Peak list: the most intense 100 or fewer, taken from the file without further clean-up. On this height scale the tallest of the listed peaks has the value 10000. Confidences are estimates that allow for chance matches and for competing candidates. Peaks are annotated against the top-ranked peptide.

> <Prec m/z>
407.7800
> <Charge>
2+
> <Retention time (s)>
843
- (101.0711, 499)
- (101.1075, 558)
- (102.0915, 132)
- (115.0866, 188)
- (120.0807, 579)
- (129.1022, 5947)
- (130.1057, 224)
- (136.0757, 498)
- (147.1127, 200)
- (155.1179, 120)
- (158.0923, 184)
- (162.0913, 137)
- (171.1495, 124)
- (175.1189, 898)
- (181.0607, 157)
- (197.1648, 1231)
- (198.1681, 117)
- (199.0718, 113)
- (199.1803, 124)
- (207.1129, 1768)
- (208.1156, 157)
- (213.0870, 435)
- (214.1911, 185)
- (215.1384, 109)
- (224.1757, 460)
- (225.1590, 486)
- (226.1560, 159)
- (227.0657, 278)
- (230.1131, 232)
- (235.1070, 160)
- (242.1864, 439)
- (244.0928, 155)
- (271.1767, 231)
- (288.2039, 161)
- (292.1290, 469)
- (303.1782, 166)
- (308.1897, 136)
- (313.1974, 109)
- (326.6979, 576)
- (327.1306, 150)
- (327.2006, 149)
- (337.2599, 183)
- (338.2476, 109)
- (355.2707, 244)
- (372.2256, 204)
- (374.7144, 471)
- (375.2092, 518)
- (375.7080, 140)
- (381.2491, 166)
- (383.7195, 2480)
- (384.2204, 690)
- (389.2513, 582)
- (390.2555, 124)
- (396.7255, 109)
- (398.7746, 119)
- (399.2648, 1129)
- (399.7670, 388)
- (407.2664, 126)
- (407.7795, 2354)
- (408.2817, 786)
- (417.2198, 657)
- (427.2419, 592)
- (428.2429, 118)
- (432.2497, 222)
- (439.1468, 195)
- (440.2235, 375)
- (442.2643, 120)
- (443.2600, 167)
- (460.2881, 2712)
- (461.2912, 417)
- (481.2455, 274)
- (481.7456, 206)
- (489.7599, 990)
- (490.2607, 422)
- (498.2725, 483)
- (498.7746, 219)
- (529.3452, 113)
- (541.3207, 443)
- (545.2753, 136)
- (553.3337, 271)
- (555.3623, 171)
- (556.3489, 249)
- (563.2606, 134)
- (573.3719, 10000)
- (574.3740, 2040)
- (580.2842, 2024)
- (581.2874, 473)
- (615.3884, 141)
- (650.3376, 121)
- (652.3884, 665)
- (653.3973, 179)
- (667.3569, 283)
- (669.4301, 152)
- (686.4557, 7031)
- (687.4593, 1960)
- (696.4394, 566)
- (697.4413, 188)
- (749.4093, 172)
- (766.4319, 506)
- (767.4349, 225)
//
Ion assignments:
| m/z | ion |
|---|---|
| 175.1189 | y(1) |
| 288.2039 | y(2) |
| 389.2513 | y(3) |
| 460.2881 | y(4) |
| 573.3719 | y(5) |
| 686.4557 | y(6) |
| 242.1864 | b(2) |
| 355.2707 | b(3) |
| 158.0923 | y(1)-NH3 |
| 271.1767 | y(2)-NH3 |
| 372.2256 | y(3)-NH3 |
| 443.2600 | y(4)-NH3 |
| 555.3623 | y(5)-H2O |
| 556.3489 | y(5)-NH3 |
| 669.4301 | y(6)-NH3 |
| 224.1757 | b(2)-H2O |
| 225.1590 | b(2)-NH3 |
| 337.2599 | b(3)-H2O |
| 338.2476 | b(3)-NH3 |
| 101.1075 | a(1) |
| 214.1911 | a(2) |
| 398.7746 | p-H2O 2+ |
| 399.2648 | p-NH3 2+ |
| 407.7795 | p 2+ |
| 215.1384 | internal-TI |
| 390.2555 | y(3) iso1 |
| 399.7670 | p-NH3 2+ iso1 |
| 408.2817 | p 2+ iso1 |
| 461.2912 | y(4) iso1 |
| 574.3740 | y(5) iso1 |
| 687.4593 | y(6) iso1 |
Candidate: KLLATIR
Assignment confidence: 99%
Modified residues: none
Theoretical neutral mass: 813.5436 Da
Intensity explained: 52%
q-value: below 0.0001
Protein match: Glutamine synthetase catalytic region (Amuc_1258, B2URJ8)
Residues: 41-47
Neutral mass: 813.545 Da

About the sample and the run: The sample is from Akkermansia muciniphila ATCC BAA-835. Conditions of this sample: strain: MucT (ATCC BAA-835); material: cells; medium: basal medium; treatment: vehicle control; time: 12 h. The peptides come from proteins digested with trypsin. Instrument = Orbitrap Exploris 480; fragmentation = HCD.